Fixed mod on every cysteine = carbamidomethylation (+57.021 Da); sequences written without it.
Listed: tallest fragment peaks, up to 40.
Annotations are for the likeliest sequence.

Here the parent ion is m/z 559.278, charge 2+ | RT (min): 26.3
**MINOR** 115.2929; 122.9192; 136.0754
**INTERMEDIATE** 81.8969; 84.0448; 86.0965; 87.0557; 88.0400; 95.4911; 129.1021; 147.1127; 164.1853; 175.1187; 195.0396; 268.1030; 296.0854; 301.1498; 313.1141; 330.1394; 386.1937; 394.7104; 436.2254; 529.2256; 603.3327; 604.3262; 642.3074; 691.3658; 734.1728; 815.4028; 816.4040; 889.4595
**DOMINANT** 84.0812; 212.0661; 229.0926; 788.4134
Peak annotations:
mz,ion
147.11,y(1) +K
604.33,y(5)
691.37,y(6) +S
788.41,y(7) +P
394.71,y(7)++
889.46,y(8) +T
229.09,b(2) +NN
330.14,b(3) +T
129.10,y(1)-H2O
386.19,y(7)-NH3++
436.23,y(8)-H2O++
212.07,b(2)-NH3
313.11,b(3)-NH3
87.06,a(1)
529.23,internal PSTNE
642.31,internal PSTNEI
84.04,Imm-E-H2O
84.08,Imm-K-NH3
86.10,Imm-L/I
Candidate peptides:
1) NNTPSTNEIK [very high]
Formula: C45H76N14O19
Backbone bonds with an ion: 5 of 9
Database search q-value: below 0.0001
Observed mass: 1116.541 Da

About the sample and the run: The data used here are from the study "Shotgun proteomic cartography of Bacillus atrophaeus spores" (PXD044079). Biological source: Bacillus atrophaeus ATCC 9372. Experimental condition: strain: ATCC 9372; material: spores; extract: SDS-PAGE single band, trypsin digest. Proteins were proteolysed with trypsin. Tandem mass spectra were obtained on Q Exactive HF.